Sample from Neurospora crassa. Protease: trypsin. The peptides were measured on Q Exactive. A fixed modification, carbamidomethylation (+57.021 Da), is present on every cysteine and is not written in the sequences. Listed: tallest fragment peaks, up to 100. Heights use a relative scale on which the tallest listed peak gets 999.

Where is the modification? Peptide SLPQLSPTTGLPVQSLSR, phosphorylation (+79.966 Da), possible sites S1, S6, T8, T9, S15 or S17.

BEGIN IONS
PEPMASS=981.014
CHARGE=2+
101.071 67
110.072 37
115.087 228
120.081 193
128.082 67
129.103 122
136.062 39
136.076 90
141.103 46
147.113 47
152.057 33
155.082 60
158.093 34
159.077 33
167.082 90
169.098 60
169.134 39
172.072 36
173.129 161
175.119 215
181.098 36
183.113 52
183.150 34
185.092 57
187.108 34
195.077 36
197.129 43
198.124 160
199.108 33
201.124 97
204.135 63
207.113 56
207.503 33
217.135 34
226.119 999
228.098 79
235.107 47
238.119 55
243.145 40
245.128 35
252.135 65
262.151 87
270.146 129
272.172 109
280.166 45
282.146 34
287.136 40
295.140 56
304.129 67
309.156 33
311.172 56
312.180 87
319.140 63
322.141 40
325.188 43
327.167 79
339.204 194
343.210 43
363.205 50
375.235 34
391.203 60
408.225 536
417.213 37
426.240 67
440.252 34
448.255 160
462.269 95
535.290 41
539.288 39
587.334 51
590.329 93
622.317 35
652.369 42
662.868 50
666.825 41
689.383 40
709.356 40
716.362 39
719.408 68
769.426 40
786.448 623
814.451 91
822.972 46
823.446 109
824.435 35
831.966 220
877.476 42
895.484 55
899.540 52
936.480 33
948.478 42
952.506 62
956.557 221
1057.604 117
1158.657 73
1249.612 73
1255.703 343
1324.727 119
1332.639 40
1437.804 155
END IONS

The ions y11 at 1158.657 and y12 at 1255.703 fit S6 and not T8. A modification at S6 accounts for y10 at 1057.604, y11 at 1158.657 and y12 at 1255.703, whereas one at T9 does not. For b2 at 201.124 and b4 at 426.240, S6 gives a match and placement on S1 gives none. Site: S6. Peptide: SLPQLS(ph)PTTGLPVQSLSR.

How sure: 0.99
Fragment annotation:
mz,ion
101.071,Q immonium
158.093,y1-NH3
173.129,a2
175.119,y1
183.113,b2-H2O
201.124,b2
245.128,y2-NH3
262.151,y2
280.166,b3-H2O
325.188,int PVQ
339.204,int LPQ
375.235,y3
408.225,b4-H2O
426.240,b4
462.269,y4
590.329,y5
662.868,y13-H3PO4 2+
719.408,y14-H3PO4 2+
769.426,y7-NH3
786.448,y7
831.966,y16-H3PO4 2+
899.540,y8
956.557,y9
1057.604,y10
1158.657,y11
1255.703,y12
1324.727,y13-H3PO4
1437.804,y14-H3PO4